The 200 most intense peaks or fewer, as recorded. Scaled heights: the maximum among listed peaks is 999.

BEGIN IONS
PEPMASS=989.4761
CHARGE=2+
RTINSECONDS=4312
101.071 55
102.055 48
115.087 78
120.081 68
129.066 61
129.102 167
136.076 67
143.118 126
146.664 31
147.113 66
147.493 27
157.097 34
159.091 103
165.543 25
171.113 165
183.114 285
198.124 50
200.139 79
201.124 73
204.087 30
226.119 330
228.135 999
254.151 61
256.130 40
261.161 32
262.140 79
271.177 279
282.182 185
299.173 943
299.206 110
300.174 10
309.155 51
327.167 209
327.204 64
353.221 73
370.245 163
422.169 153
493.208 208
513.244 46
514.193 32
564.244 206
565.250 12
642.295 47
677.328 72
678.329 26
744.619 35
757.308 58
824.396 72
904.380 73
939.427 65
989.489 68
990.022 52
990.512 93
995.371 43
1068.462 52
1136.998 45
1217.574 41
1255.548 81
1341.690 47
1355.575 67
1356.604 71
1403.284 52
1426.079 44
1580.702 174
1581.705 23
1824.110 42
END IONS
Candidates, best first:
- AGVAVPQTWEDFLAAC[Carbamidomethyl]DK [firm, 99%]
Mods: carbamidomethylation on C16; Precursor mass error: +3.8 ppm; Neutral mass: 1976.938 Da; Stretches of unproven order: A1-G2, P6-Q7, T8-W9
Assignments:
101.071,a2+
102.055,E immonium
120.081,F immonium
129.066,b2+
129.102,y1-H2O+
143.118,internal VA-CO
147.113,y1+
157.097,internal GV
159.091,W immonium
171.113,internal VA
198.124,internal PQ-CO
200.139,a3+
226.119,internal PQ
228.135,b3+
261.161,internal FL
262.140,y2+
271.177,a4+
299.173,b4+
300.174,b4+ M+1
309.155,internal PQT-H2O
327.167,internal PQT
327.204,internal GVAV
422.169,y3+
493.208,y4+
513.244,internal PQTW
564.244,y5+
565.250,y5+ M+1
677.328,y6+
678.329,y6+ M+1
824.396,y7+
939.427,y8+
1068.462,y9+
1355.575,y11+
1580.702,y13+
1581.705,y13+ M+1

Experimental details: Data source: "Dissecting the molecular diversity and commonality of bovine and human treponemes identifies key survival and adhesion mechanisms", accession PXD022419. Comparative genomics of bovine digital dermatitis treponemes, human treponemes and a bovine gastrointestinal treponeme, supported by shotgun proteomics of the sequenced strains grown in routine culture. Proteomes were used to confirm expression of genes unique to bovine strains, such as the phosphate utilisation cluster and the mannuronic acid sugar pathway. Conditions of this sample: material: cell pellet. Digestion enzyme: trypsin. Source instrument: Q Exactive.